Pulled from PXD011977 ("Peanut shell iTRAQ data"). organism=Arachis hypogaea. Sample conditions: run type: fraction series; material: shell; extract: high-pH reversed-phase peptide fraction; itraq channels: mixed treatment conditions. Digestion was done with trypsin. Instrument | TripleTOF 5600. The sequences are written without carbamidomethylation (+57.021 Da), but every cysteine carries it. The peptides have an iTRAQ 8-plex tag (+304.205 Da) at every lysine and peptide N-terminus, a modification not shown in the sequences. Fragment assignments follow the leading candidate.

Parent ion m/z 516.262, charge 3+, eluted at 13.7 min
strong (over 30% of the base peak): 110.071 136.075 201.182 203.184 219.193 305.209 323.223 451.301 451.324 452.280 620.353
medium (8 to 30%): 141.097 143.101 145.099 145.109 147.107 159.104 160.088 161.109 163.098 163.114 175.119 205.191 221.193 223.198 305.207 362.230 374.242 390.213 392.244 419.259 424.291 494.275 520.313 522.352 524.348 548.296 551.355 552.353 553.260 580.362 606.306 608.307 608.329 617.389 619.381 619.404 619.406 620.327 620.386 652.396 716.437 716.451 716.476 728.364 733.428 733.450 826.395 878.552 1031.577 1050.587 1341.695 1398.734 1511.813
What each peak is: 175.12 y1, 494.28 y4, 608.31 y5, 362.23 b1, 419.26 b2, 826.40 b5, 136.08 imm Y
Best match: GGYEDINYVGR - strong, 95%
PTMs: only the fixed ones
Elemental formula: C61[13C]7H103N18[15N]O22
Bonds covered: 6 of 10
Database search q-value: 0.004